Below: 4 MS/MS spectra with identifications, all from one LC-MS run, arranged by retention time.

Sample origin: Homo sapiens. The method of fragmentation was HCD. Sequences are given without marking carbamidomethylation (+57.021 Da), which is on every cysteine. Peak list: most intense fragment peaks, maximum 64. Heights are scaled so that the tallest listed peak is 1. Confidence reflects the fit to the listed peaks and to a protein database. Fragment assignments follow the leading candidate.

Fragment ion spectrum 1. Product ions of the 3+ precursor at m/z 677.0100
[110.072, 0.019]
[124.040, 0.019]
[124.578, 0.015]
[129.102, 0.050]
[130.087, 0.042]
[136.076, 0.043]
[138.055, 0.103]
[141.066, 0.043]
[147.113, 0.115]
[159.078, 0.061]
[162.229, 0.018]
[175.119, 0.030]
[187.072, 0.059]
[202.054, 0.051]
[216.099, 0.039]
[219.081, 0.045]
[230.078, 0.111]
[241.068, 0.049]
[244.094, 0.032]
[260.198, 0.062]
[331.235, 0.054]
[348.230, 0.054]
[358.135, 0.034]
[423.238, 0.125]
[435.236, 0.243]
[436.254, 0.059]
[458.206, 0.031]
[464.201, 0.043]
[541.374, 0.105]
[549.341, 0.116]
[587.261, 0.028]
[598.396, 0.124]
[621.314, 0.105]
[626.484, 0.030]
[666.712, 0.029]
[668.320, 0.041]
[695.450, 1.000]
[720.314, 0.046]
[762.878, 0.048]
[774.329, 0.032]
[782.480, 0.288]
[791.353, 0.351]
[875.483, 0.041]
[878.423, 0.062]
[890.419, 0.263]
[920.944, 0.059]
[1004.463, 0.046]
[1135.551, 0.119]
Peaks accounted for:
* 695.450 = y(7)
* 791.353 = b(7)
* 782.480 = y(8)
* 890.419 = b(8)
* 598.396 = y(6)
* 549.341 = int PGPLAL
* 147.113 = y(1)
* 230.078 = int ND
* 541.374 = y(5)
* 260.198 = y(2)
* 436.254 = int PGPLA
* 348.230 = y(7) 2+
* 331.235 = y(3)
* 129.102 = y(1)-H2O
* 1004.463 = b(9)
* 720.314 = b(6)
* 136.076 = Y immonium
* 130.087 = y(1)-NH3
* 216.099 = int QS
* 358.135 = int NDQ
* 774.329 = b(7)-NH3
* 244.094 = int DQ
* 110.072 = H immonium
Rank 1: YYHANAAVNDQSPGPLALK
Reliability: near certain, 99%
Alternatives: none found
Neutral mass: 2028.008 Da

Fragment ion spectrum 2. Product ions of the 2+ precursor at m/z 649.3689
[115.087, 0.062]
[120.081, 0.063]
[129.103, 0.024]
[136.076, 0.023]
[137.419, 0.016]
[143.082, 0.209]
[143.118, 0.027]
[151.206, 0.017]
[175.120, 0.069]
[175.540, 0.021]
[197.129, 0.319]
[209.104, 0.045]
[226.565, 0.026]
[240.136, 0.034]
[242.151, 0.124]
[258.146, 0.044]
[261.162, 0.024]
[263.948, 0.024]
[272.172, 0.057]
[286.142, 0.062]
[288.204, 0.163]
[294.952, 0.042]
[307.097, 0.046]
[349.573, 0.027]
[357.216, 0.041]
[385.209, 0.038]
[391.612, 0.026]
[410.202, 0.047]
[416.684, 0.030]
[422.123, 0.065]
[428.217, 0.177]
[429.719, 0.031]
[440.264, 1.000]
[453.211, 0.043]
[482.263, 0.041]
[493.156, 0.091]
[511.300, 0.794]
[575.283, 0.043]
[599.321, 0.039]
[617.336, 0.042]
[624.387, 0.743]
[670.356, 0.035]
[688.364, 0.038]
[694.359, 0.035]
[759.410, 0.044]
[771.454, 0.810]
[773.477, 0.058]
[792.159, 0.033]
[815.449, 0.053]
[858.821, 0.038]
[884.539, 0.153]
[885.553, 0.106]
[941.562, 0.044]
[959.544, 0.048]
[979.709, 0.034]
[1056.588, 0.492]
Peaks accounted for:
* 440.264 = y(4)
* 771.454 = y(7)
* 511.300 = y(5)
* 624.387 = y(6)
* 1056.588 = y(10)
* 143.082 = b(2)
* 884.539 = y(8)
* 242.151 = b(3)
* 175.120 = y(1)
* 120.081 = F immonium
* 115.087 = a(2)
* 286.142 = int AVN[+0.9840]
* 272.172 = y(2)
* 941.562 = y(9)
* 385.209 = int VN[+0.9840]GL
* 240.136 = int APA
* 261.162 = int LF
Rank 1: AAVN[+0.9840]GLFLAPAPR
Reliability: near certain, 99%
Alternatives: none found
Neutral mass: 1296.723 Da

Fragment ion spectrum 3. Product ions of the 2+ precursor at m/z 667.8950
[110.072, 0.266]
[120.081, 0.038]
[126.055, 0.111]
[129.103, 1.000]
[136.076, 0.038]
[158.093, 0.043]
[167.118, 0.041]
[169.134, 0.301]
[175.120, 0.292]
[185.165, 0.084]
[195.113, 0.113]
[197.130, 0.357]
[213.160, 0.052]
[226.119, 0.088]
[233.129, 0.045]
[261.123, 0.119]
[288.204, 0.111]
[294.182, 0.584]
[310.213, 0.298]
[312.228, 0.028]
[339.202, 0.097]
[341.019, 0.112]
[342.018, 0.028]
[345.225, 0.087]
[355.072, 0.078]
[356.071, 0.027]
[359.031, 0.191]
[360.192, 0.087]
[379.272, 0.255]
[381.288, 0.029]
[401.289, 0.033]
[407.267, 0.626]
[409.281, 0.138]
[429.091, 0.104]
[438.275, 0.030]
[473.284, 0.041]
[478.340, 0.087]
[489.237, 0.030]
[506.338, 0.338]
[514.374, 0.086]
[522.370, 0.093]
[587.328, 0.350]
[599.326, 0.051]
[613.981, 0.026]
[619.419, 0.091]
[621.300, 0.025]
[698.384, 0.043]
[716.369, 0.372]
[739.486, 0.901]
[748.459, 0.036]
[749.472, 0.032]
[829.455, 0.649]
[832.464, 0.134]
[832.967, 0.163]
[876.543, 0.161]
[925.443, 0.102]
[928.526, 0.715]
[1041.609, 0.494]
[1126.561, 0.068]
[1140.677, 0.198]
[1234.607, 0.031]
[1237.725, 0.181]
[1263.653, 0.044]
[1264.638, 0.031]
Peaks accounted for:
* 928.526 = y(8)
* 829.455 = y(7)
* 407.267 = b(4)
* 294.182 = b(3)
* 1041.609 = y(9)
* 716.369 = y(6)
* 197.130 = int PV
* 587.328 = y(5)
* 506.338 = b(5)
* 169.134 = int PV-CO
* 310.213 = int PVI
* 175.120 = y(1)
* 379.272 = a(4)
* 1140.677 = y(10)
* 1237.725 = y(11)
* 409.281 = int PVIV
* 195.113 = b(2)
* 288.204 = y(2)
* 522.370 = int PVIVL
* 619.419 = b(6)
* 478.340 = a(5)
* 345.225 = y(3)
* 185.165 = int VI-CO
* 213.160 = int VI
* 158.093 = y(1)-NH3
* 167.118 = a(2)
* 473.284 = y(4)
* 748.459 = b(7)
* 312.228 = int VIV
Rank 1: PPVIVLENQGLR
Reliability: near certain, 99%
Alternatives: none found
Neutral mass: 1333.775 Da

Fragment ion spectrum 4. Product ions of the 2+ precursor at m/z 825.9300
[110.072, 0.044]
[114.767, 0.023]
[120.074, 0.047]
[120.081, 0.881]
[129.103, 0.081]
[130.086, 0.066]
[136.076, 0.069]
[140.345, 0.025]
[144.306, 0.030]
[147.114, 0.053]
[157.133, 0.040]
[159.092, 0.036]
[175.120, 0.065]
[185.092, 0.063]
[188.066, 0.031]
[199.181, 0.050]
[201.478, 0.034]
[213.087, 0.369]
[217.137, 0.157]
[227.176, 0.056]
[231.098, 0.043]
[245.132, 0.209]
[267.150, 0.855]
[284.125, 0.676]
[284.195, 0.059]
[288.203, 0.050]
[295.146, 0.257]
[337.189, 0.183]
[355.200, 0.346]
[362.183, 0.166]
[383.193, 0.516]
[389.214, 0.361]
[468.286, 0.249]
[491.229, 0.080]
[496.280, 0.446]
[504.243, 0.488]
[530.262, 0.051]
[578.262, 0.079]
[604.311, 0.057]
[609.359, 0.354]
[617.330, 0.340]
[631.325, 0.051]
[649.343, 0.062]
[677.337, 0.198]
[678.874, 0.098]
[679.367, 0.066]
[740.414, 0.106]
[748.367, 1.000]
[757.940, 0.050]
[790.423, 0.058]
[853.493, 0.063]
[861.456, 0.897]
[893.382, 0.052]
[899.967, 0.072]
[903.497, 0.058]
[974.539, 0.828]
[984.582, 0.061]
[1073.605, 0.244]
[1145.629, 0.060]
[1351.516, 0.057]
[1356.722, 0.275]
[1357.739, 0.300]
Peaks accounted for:
* 748.367 = y(6)
* 861.456 = y(7)
* 120.081 = F immonium
* 267.150 = a(2)
* 974.539 = y(8)
* 284.125 = int PDA
* 383.193 = int PDAV
* 504.243 = y(4)
* 496.280 = int PDAVL
* 213.087 = int PD
* 389.214 = y(3)
* 609.359 = int PDAVLI
* 617.330 = y(5)
* 1356.722 = y(12)
* 295.146 = b(2)
* 1073.605 = y(9)
* 245.132 = int FP
* 677.337 = b(6)
* 217.137 = int FP-CO
* 678.874 = y(12) 2+
* 129.103 = y(1)-H2O
* 578.262 = b(5)
* 130.086 = y(1)-NH3
* 185.092 = int PD-CO
* 790.423 = b(7)
* 903.497 = b(8)
* 227.176 = int LI
* 147.114 = y(1)
* 199.181 = int LI-CO
Rank 1: FFPDAVLIMLDNQK
Reliability: near certain, 99%
Alternatives: none found
Neutral mass: 1649.845 Da